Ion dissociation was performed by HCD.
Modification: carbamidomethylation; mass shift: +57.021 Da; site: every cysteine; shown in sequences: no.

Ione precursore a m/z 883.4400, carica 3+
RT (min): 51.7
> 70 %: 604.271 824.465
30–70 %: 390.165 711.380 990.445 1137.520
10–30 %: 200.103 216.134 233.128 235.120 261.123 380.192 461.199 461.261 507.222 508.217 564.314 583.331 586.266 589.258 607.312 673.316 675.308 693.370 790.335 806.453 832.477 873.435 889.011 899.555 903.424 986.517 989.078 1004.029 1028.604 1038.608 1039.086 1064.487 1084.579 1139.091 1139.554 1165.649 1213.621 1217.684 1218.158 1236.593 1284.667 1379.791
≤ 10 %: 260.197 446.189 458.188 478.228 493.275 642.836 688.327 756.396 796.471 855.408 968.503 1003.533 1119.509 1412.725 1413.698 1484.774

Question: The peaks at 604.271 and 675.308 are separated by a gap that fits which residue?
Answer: Delta = 71.037; match: alanine (A) (residue mass 71.037).

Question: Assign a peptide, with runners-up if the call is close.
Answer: EIHLAFLPYEAQVFSLDAPHSTY, probability 99%

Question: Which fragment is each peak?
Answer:
200.10  int AQ
233.13  int PY-CO
235.12  int PH
261.12  int PY
380.19  b3
390.17  int PYE
461.20  int PYEA
461.26  b8++
493.28  b4
507.22  y4
564.31  b5
586.27  y5-H2O
589.26  int PYEAQ
604.27  y5
607.31  b10++
642.84  b11++
675.31  y6
688.33  int PYEAQV
693.37  b6-H2O
711.38  b6
756.40  b13++
790.34  y7
796.47  a7
806.45  b7-H2O
824.47  b7
873.44  b15++
903.42  y8
990.45  y9
1084.58  b9
1119.51  y10-H2O
1137.52  y10
1213.62  b10
1236.59  y11
1284.67  b11
1412.73  b12
Probably co-isolated: SKDDQVTVIGAGVTLHEALAAAELLK [z=3] - b2 216.13, y2 260.20, b4 446.19, b6 673.32, y9 899.56, b9 986.52, y10 1028.60, y11 1165.65, y13 1379.79